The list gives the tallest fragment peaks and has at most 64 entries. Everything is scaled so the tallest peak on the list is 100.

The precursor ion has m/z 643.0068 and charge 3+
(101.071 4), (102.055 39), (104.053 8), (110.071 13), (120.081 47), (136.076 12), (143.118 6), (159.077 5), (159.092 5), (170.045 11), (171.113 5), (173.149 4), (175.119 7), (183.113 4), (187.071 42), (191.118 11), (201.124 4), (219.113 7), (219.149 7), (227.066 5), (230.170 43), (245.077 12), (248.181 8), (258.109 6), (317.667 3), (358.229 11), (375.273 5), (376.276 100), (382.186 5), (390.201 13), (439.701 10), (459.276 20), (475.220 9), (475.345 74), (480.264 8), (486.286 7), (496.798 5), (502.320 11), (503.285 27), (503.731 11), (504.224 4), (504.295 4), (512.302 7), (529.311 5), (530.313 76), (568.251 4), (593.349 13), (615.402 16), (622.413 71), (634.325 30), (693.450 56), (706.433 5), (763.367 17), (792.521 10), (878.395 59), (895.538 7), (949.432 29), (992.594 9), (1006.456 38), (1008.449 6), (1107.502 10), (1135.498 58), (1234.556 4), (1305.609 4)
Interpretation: [TMT6plex]-C[Carbamidomethyl]LMEDAGEVAFVK[TMT6plex]
Conf.: 0.99
Elemental formula: C79[13C]8H141N17[15N]2O25S2
Monoisotopic mass: 1925.9997 Da
Backbone bonds with an ion: 12 of 12
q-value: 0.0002
Measured neutral mass: 1925.999 Da
Interpreted peaks: 376.276 (y1) | 475.345 (y2) | 622.413 (y3) | 878.395 (b5) | 1135.498 (b8) | 693.450 (y4) | 120.081 (immonium F) | 230.170 (whole tag) | 187.071 (int. DA) | 102.055 (immonium E) | 1006.456 (b7) | 634.325 (b3) | 949.432 (b6) | 503.285 (b2) | 763.367 (b4) | 390.201 (b1) | 245.077 (int. ED) | 191.118 (int. AF-CO) | 1107.502 (a8) | 792.521 (y5) | 104.053 (immonium M) | 219.113 (int. AF) | 258.109 (int. AGE) | 143.118 (int. VA-CO) | 227.066 (int. ED-H2O) | 171.113 (int. VA) | 159.077 (int. DA-CO) | 1234.556 (b9) | 1305.609 (b10)

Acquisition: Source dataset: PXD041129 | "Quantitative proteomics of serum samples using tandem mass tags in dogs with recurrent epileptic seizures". Species of origin: Canis lupus. Conditions of this sample: material: serum. Protease for the digest: trypsin. Instrument | Q Exactive.